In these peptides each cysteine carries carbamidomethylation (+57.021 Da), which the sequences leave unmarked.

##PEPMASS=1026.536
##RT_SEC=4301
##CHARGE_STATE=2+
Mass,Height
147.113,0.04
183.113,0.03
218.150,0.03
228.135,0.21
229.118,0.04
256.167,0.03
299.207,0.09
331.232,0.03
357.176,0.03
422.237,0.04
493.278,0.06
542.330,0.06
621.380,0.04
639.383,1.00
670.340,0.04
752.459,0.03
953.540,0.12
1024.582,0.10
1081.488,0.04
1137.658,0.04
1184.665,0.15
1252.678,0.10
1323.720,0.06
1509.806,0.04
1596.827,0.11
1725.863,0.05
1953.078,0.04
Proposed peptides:
  AGVVESGEADLASNIPPNLAK	99%
PTMs: none; Chemical formula: C88H146N24O32; Monoisotopic mass: 2051.0535 Da; Explained intensity: 83%; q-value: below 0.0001
Fragment assignments: 639.383 is y6; 228.135 is b3; 953.540 is y9; 1596.827 is y16; 1024.582 is y10; 1252.678 is y12; 542.330 is y5; 1323.720 is y13; 493.278 is internal PPNLA; 1725.863 is y17; 422.237 is internal NIPP; 1137.658 is y11; 229.118 is internal VE; 1509.806 is y15; 147.113 is y1; 752.459 is y7; 256.167 is internal GVV; 331.232 is y3; 218.150 is y2

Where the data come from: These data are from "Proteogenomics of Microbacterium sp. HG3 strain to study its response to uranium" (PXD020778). The sample material stems from Microbacterium sp. The sample: strain: HG3. The proteins underwent trypsin digestion. The instrument was Q Exactive HF.